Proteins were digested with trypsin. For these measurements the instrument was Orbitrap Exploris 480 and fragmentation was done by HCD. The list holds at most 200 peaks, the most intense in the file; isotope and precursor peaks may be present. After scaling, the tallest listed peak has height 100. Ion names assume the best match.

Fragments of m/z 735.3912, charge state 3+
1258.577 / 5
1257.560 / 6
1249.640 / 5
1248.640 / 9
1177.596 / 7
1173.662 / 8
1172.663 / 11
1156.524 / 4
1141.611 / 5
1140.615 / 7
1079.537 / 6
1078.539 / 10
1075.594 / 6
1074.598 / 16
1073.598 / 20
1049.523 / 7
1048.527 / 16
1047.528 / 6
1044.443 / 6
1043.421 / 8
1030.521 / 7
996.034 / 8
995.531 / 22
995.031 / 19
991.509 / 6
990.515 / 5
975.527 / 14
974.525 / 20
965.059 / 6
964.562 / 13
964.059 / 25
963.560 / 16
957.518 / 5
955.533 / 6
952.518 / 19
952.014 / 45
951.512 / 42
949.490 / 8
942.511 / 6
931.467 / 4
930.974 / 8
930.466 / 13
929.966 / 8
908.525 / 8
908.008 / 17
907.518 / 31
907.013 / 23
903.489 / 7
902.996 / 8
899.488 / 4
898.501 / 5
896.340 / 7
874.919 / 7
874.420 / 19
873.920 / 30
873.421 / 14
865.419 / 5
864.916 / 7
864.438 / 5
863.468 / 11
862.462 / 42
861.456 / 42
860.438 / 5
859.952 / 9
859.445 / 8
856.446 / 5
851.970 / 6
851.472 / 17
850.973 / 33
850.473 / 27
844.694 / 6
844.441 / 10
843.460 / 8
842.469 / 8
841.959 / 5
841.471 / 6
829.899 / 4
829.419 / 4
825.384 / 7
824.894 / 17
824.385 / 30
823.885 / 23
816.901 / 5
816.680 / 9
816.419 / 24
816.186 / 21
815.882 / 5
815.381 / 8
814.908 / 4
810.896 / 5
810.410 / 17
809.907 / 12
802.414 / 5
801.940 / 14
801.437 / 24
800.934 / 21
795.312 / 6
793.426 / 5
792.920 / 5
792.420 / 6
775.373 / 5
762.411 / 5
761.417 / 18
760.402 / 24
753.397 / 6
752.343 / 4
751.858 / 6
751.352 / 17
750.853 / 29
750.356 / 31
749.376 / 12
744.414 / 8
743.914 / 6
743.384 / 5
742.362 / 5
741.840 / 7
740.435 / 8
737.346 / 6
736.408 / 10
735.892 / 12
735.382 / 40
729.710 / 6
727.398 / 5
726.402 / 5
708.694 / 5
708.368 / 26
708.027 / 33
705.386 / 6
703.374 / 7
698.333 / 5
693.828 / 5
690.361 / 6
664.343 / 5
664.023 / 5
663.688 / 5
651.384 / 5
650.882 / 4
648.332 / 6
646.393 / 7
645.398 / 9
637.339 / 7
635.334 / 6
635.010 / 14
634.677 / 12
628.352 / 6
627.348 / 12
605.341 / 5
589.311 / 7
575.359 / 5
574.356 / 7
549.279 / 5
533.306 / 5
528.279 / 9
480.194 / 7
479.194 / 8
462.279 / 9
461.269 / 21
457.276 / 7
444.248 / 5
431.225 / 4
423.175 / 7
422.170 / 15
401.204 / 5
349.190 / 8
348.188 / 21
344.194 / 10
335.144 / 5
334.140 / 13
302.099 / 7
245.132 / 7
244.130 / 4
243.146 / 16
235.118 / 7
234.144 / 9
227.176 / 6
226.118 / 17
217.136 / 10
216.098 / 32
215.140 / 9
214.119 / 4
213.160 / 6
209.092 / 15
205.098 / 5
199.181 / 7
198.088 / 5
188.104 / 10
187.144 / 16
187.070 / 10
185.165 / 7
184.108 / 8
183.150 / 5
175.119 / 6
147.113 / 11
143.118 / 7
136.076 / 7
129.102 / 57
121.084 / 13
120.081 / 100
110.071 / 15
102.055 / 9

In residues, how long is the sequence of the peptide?
It contains 20 residues.

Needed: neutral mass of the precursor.
2203.152 Da. Working: subtract the proton mass 1.00728 from the m/z, then multiply by 3.

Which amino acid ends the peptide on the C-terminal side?
R (arginine).

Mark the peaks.
175.119	y1
533.306	y4
648.332	y5
749.376	y6
862.462	y7
949.490	y8
1078.539	y9
1177.596	y10
589.311	y10^2
1248.640	y11
753.397	y13^2
902.996	y16^2
951.512	y17^2
634.677	y17^3
995.031	y18^2
663.688	y18^3
216.098	b2
844.441	y7-H2O
800.934	y14-H2O^2
801.437	y14-NH3^2
850.473	y15-H2O^2
850.973	y15-NH3^2
942.511	y17-H2O^2
198.088	b2-H2O
810.410	b8-H2O
188.104	a2
729.710	prec-NH3^3
735.382	prec^3
102.055	immonium E
635.010	y17^3 isotope
664.023	y18^3 isotope
801.940	y14-NH3^2 isotope
851.472	y15-NH3^2 isotope
851.970	y15-NH3^2 2nd isotope
863.468	y7 isotope
952.014	y17^2 isotope
952.518	y17^2 2nd isotope
995.531	y18^2 isotope
996.034	y18^2 2nd isotope
1079.537	y9 isotope
1249.640	y11 isotope

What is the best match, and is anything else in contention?
NTSPSVLEKAVESLTDEKTR
Est. probability: 0.90
Other candidates: nothing close